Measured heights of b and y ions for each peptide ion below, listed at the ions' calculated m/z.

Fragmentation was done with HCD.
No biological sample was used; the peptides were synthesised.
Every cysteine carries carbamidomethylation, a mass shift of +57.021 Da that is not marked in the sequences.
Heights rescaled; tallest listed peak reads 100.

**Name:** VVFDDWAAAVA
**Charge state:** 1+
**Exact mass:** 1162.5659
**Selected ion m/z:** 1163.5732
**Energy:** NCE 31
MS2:
189.123 , 8 [y2+]
199.144 , 51 [b2+]
346.213 , 8 [b3+]
461.239 , 27 [b4+]
576.266 , 56 [b5+]
762.346 , 50 [b6+]
833.383 , 95 [b7+]
904.420 , 100 [b8+]
975.457 , 53 [b9+]
1074.526 , 7 [b10+]
//

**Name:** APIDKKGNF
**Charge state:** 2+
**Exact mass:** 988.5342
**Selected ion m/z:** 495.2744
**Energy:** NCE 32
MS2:
166.086 , 4 [y1+]
169.097 , 19 [b2+]
280.129 , 2 [y2+]
282.181 , 2 [b3+]
397.208 , 3 [b4+]
411.229 , 7 [y7++]
412.735 , 3 [b8++]
459.756 , 100 [y8++]
465.246 , 9 [y4+]
593.341 , 13 [y5+]
708.367 , 39 [y6+]
821.452 , 35 [y7+]
918.504 , 6 [y8+]
//

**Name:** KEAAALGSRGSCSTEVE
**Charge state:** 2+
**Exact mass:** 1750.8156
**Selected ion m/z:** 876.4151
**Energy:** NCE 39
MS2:
148.060 , 82 [y1+]
247.129 , 73 [y2+]
258.145 , 73 [b2+]
329.182 , 86 [b3+]
400.219 , 45 [b4+]
471.256 , 45 [b5+]
584.340 , 32 [b6+]
594.793 , 9 [b12++]
688.833 , 23 [b14++]
753.354 , 18 [b15++]
884.495 , 14 [b9+]
1111.468 , 14 [y10+]
1168.490 , 100 [y11+]
1281.574 , 59 [y12+]
1352.611 , 50 [y13+]
1423.648 , 27 [y14+]
1494.685 , 27 [y15+]
1505.701 , 9 [b15+]
//

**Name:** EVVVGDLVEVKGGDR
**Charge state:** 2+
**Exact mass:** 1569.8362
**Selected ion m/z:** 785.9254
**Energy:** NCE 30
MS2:
175.119 , 12 [y1+]
229.118 , 77 [b2+]
328.187 , 67 [b3+]
347.167 , 3 [y3+]
404.189 , 23 [y4+]
427.255 , 9 [b4+]
430.235 , 2 [y8++]
484.277 , 6 [b5+]
486.777 , 8 [y9++]
532.284 , 20 [y5+]
544.291 , 5 [y10++]
572.801 , 24 [y11++]
599.304 , 8 [b6+]
622.336 , 46 [y12++]
631.352 , 20 [y6+]
671.870 , 45 [y13++]
712.388 , 10 [b7+]
721.404 , 4 [y14++]
760.395 , 36 [y7+]
811.456 , 3 [b8+]
859.463 , 32 [y8+]
940.499 , 2 [b9+]
972.547 , 25 [y9+]
1087.574 , 19 [y10+]
1144.596 , 100 [y11+]
1243.664 , 53 [y12+]
1342.733 , 16 [y13+]
//

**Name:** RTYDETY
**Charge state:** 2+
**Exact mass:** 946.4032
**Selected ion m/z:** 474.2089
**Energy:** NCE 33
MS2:
182.081 , 85 [y1+]
258.156 , 6 [b2+]
283.129 , 20 [y2+]
421.219 , 16 [b3+]
536.246 , 100 [b4+]
665.289 , 96 [b5+]
766.337 , 37 [b6+]
//

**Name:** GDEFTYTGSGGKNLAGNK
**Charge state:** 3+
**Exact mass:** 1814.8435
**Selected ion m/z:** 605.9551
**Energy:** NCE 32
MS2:
147.113 , 8 [y1+]
173.056 , 55 [b2+]
261.156 , 4 [y2+]
302.098 , 39 [b3+]
318.177 , 13 [y3+]
389.214 , 14 [y4+]
429.743 , 3 [y9++]
449.167 , 2 [b4+]
473.259 , 8 [y10++]
501.770 , 35 [y11++]
550.214 , 3 [b5+]
552.294 , 86 [y12++]
616.341 , 11 [y6+]
633.826 , 72 [y13++]
684.349 , 100 [y14++]
744.436 , 2 [y7+]
757.884 , 45 [y15++]
801.458 , 5 [y8+]
822.405 , 12 [y16++]
858.479 , 15 [y9+]
945.511 , 9 [y10+]
1002.533 , 31 [y11+]
1103.580 , 29 [y12+]
1266.644 , 2 [y13+]
//

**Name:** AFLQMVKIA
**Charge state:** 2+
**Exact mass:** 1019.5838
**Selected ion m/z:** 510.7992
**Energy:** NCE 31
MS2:
203.139 , 21 [y2+]
219.113 , 100 [b2+]
331.234 , 48 [y3+]
332.197 , 19 [b3+]
345.204 , 6 [y6++]
401.746 , 12 [y7++]
430.302 , 21 [y4+]
460.255 , 10 [b4+]
561.343 , 44 [y5+]
591.296 , 15 [b5+]
689.401 , 42 [y6+]
690.364 , 24 [b6+]
802.486 , 32 [y7+]
818.459 , 3 [b7+]
931.543 , 5 [b8+]
949.554 , 2 [y8+]
//

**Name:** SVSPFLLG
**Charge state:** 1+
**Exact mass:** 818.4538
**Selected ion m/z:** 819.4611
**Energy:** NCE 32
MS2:
187.108 , 32 [b2+]
189.123 , 13 [y2+]
274.140 , 35 [b3+]
302.207 , 23 [y3+]
371.193 , 28 [b4+]
449.276 , 8 [y4+]
518.261 , 44 [b5+]
546.329 , 100 [y5+]
631.345 , 47 [b6+]
633.361 , 19 [y6+]
744.429 , 16 [b7+]
//

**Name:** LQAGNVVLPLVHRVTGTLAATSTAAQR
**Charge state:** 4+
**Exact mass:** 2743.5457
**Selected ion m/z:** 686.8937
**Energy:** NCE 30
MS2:
175.119 , 12 [y1+]
242.150 , 78 [b2+]
273.653 , 2 [y5++]
303.178 , 4 [y2+]
313.187 , 16 [b3+]
317.169 , 2 [y6++]
367.693 , 4 [y7++]
370.208 , 8 [b4+]
374.215 , 22 [y3+]
445.252 , 39 [y4+]
484.251 , 7 [b5+]
546.299 , 39 [y5+]
583.320 , 18 [b6+]
586.012 , 2 [b17+++]
623.707 , 5 [b18+++]
633.331 , 67 [y6+]
647.386 , 8 [b19+++]
650.701 , 7 [y19+++]
671.065 , 1 [b20+++]
682.388 , 17 [b7+]
688.396 , 9 [y20+++]
721.418 , 1 [y21+++]
734.379 , 60 [y7+]
792.455 , 2 [y23+++]
795.472 , 5 [b8+]
805.416 , 42 [y8+]
811.463 , 5 [y24+++]
820.945 , 13 [y16++]
835.142 , 10 [y25+++]
870.479 , 13 [y17++]
876.453 , 21 [y9+]
878.515 , 12 [b17++]
927.021 , 10 [y18++]
935.057 , 9 [b18++]
970.576 , 13 [b19++]
975.548 , 100 [y19++]
989.537 , 3 [y10+]
1006.094 , 9 [b20++]
1032.090 , 21 [y20++]
1081.624 , 18 [y21++]
//